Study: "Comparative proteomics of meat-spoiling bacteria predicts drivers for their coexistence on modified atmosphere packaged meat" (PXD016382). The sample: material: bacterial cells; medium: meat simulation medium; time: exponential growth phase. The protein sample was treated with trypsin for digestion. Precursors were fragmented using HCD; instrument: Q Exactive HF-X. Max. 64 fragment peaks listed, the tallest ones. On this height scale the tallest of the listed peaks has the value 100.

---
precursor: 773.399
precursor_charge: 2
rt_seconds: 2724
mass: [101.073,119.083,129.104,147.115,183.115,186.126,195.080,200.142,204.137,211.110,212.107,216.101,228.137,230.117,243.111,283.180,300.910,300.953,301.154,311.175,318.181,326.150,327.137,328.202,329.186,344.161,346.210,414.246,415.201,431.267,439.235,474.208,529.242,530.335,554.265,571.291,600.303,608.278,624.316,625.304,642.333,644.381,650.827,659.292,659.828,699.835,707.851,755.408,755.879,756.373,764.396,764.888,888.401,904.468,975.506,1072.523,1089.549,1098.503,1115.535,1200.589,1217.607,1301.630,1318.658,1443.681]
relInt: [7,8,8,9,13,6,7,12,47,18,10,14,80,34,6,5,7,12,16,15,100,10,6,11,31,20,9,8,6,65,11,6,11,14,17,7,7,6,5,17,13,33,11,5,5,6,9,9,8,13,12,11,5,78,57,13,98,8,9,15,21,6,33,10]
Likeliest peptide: INTQNAMENVINGK (very high)
Mods: none
Theoretical neutral mass: 1544.7617 Da
Intensity explained: 87%
Precursor neutral mass: 1544.783 Da
Order not shown by the fragments: I1-N2, M7-E8
Peak labels: 318.181 (y3+), 1089.549 (y10+), 228.137 (b2+), 904.468 (y8+), 431.267 (y4+), 975.506 (y9+), 204.137 (y2+), 230.117 (int. TQ), 644.381 (y6+), 1318.658 (y12+), 329.186 (b3+), 1217.607 (y11+), 344.161 (int. NTQ), 211.110 (b2-NH3+), 625.304 (b6-NH3+), 554.265 (b5-NH3+), 301.154 (y3-NH3+), 1200.589 (y11-NH3+), 311.175 (b3-H2O+), 216.101 (int. NT), 530.335 (y5+), 642.333 (b6+), 1072.523 (y10-NH3+), 764.396 (prec-H2O++), 200.142 (a2+), 764.888 (prec-NH3++), 650.827 (y12-H2O++), 439.235 (b4-H2O+), 326.150 (int. NTQ-H2O), 212.107 (int. TQ-H2O), 707.851 (y13-H2O++), 147.115 (y1+), 755.408 (y7-H2O+), 1115.535 (b10+), 129.104 (y1-H2O+), 1098.503 (b10-NH3+), 600.303 (y11-H2O++), 101.073 (Imm-Q), 571.291 (b5+), 415.201 (int. TQNA), 186.126 (y2-H2O+), 474.208 (int. MENV), 1301.630 (y12-NH3+), 243.111 (int. QN), 624.316 (b6-H2O+), 659.828 (y12++)